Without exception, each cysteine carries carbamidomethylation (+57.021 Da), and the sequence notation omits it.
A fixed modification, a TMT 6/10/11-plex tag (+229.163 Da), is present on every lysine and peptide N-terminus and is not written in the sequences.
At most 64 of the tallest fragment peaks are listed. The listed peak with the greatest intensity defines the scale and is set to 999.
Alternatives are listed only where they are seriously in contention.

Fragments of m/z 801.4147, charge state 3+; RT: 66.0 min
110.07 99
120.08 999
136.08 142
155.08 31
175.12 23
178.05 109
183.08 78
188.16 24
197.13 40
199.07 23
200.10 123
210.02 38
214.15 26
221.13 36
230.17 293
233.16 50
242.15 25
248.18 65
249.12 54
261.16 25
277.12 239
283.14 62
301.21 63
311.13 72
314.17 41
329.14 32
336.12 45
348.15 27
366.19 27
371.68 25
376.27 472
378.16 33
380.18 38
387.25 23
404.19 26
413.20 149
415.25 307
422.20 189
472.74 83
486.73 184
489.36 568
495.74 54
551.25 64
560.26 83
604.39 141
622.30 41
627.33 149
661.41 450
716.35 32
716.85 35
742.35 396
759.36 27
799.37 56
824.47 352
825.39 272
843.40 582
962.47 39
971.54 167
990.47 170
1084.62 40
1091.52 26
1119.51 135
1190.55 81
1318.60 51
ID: ANPDDTFEAQLFYGDLK
How sure: 0.99
Calculated monoisotopic mass: 2401.2207 Da
Mass error: +0.6 ppm
Share of listed intensity explained: 79%
Bond coverage: 15 of 16
Order taken from the database: P3-D4
Marked peaks:
110.07 99 ?
120.08 999 Imm-F
136.08 142 Imm-Y
155.08 31 ?
175.12 23 ?
178.05 109 ?
183.08 78 ?
188.16 24 ?
197.13 40 ?
199.07 23 ?
200.10 123 int AQ
210.02 38 ?
214.15 26 int QL-CO
221.13 36 int TF-CO
230.17 293 cleaved tag
233.16 50 int LF-CO
242.15 25 int QL
248.18 65 ?
249.12 54 int TF
261.16 25 int LF
277.12 239 int FE
283.14 62 ?
301.21 63 b1
311.13 72 int EAQ-H2O
314.17 41 ?
329.14 32 int EAQ
336.12 45 int YGD
348.15 27 int FEA
366.19 27 ?
371.68 25 ?
376.27 472 y1
378.16 33 int TFE
380.18 38 ?
387.25 23 a2
404.19 26 ?
413.20 149 ?
415.25 307 b2
422.20 189 ?
472.74 83 ?
486.73 184 ?
489.36 568 y2
495.74 54 ?
551.25 64 ?
560.26 83 ?
604.39 141 y3
622.30 41 ?
627.33 149 b4
661.41 450 y4
716.35 32 ?
716.85 35 ?
742.35 396 b5
759.36 27 ?
799.37 56 ?
824.47 352 y5
825.39 272 b6-H2O
843.40 582 b6
962.47 39 a7
971.54 167 y6
990.47 170 b7
1084.62 40 y7
1091.52 26 a8
1119.51 135 b8
1190.55 81 b9
1318.60 51 b10

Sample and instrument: The protein sample was treated with trypsin for digestion.